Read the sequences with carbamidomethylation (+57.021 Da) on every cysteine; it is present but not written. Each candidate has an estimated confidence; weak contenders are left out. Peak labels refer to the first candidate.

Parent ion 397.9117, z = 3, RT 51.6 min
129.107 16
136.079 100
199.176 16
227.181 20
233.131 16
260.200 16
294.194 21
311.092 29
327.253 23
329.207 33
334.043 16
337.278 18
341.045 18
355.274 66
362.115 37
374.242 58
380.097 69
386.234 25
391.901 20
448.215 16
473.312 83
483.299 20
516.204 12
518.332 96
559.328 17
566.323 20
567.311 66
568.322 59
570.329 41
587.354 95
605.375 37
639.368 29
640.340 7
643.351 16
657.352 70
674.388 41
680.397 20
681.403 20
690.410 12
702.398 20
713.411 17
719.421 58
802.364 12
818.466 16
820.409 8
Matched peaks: 136.08 imm(Y) | 260.20 y2 | 355.27 b3 | 374.24 y3 | 391.90 p-18(3+) | 473.31 y4 | 518.33 b4 | 570.33 y5-17 | 587.35 y5 | 605.38 b5 | 657.35 y6-17 | 674.39 y6 | 702.40 b6-17 | 719.42 b6 | 818.47 b7 | 820.41 y7-17
Candidate: KLLYSNVNLK 99%
Precursor mass error: +9.2 ppm; Share of listed intensity explained: 54%; Backbone bonds with an ion: 6 of 9; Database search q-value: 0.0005

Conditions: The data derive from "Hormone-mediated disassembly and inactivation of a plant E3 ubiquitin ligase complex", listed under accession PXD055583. Sample species: Arabidopsis thaliana. For digestion, trypsin was used. Acquisition was done on TripleTOF 5600.